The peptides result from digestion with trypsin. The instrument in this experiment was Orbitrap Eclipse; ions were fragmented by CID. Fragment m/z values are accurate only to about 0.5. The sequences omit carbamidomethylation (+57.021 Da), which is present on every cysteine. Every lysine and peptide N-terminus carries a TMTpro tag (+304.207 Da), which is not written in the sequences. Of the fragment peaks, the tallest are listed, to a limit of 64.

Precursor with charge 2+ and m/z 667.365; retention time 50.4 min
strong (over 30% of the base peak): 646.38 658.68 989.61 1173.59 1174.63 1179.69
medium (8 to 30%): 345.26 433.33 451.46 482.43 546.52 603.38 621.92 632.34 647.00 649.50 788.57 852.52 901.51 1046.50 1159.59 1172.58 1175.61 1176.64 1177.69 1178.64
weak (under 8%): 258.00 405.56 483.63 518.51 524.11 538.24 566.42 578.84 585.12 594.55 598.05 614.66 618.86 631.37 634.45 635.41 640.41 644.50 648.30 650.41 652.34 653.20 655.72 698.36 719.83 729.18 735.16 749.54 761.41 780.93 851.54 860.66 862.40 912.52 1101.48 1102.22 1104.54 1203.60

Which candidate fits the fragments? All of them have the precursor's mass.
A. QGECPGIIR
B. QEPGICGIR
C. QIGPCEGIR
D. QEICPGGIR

C
Matched b and y ions: 6 for A, 7 for B, 12 for C and 7 for D.

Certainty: very high
Matched peaks: {"y3": 345.26, "b1": 433.33, "y8^2+": 451.46, "a2": 518.51, "b2": 546.52, "b3": 603.38, "y5": 634.45, "p-H2O^2+": 658.68, "y7": 788.57, "b5": 860.66, "y8": 901.51, "b6": 989.61, "b7": 1046.50, "b8": 1159.59}